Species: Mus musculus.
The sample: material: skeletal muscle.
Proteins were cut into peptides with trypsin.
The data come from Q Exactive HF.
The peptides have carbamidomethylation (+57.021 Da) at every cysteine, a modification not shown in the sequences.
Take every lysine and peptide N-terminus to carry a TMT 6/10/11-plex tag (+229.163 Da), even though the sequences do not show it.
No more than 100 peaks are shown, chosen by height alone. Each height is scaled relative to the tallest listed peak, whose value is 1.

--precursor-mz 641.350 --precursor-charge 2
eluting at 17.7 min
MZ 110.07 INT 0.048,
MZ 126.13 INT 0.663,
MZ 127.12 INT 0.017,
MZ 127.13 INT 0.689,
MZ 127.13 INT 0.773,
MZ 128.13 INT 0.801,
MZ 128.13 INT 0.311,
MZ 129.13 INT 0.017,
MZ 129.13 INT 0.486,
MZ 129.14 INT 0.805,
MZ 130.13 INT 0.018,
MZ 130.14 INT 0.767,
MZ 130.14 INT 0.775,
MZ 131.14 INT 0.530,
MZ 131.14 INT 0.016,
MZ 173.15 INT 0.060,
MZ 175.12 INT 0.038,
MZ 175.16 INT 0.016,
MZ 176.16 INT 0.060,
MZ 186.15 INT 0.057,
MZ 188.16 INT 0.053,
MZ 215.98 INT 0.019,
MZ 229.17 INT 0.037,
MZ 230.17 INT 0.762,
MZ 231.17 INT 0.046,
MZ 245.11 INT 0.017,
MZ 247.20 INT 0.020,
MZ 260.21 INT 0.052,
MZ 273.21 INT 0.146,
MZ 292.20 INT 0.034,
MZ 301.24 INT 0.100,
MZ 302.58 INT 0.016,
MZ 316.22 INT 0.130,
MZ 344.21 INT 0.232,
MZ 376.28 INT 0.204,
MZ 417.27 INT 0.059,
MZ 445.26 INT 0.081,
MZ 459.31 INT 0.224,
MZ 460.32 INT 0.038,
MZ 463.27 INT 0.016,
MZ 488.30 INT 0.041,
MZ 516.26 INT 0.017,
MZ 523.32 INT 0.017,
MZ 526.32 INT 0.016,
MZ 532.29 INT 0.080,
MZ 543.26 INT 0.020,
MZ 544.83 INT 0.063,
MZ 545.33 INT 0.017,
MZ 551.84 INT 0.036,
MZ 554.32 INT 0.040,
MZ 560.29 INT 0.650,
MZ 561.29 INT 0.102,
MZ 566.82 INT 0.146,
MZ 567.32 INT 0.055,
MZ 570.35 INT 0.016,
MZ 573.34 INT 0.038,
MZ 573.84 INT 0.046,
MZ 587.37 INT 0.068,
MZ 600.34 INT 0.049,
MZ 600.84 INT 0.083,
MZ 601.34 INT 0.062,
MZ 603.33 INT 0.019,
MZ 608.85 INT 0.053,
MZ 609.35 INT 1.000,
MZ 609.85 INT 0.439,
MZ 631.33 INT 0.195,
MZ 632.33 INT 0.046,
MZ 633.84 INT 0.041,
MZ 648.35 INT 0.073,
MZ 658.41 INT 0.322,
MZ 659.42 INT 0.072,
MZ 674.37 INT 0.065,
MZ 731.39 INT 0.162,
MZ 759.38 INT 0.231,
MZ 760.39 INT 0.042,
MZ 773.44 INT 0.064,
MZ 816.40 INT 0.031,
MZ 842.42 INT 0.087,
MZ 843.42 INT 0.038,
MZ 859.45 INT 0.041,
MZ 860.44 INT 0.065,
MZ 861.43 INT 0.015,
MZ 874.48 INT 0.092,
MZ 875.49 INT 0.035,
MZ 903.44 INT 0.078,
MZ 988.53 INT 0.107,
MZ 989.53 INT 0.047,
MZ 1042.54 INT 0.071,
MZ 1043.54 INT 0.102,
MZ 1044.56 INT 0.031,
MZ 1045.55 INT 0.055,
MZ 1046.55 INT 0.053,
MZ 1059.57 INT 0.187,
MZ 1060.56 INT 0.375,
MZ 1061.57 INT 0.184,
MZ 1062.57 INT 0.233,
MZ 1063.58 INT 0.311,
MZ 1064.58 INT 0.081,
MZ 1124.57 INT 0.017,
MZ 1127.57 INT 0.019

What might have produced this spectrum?
NTDAQM[Oxidation]K
P(correct): 99%

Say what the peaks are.
376.28 = y1, 523.32 = y2, 344.21 = b1, 445.26 = b2, 560.29 = b3, 631.33 = b4, 759.38 = b5, 459.31 = y2-CH4SO, 587.37 = y3-CH4SO, 658.41 = y4-CH4SO, 773.44 = y5-CH4SO, 874.48 = y6-CH4SO, 543.26 = b3-NH3, 842.42 = b6-CH4SO, 316.22 = a1, 417.27 = a2, 532.29 = a3, 603.33 = a4, 731.39 = a5, 609.35 = parent-CH4SO++, 230.17 = tag ion, 126.13 = tag reporter, 127.12 = tag reporter, 127.13 = tag reporter, 127.13 = tag reporter, 128.13 = tag reporter, 128.13 = tag reporter, 129.13 = tag reporter, 129.13 = tag reporter, 129.14 = tag reporter, 130.13 = tag reporter, 130.14 = tag reporter, 130.14 = tag reporter, 131.14 = tag reporter, 131.14 = tag reporter, 231.17 = tag ion iso1, 460.32 = y2-CH4SO iso1, 561.29 = b3 iso1, 609.85 = parent-CH4SO++ iso1, 632.33 = b4 iso1, 659.42 = y4-CH4SO iso1, 760.39 = b5 iso1, 875.49 = y6-CH4SO iso1

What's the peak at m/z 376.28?
The peak at m/z 376.28 is y1: the last residue (K), charge 1+.

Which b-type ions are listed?
b1, b2, b3, b4 and b5.

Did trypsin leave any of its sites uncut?
The peptide contains none.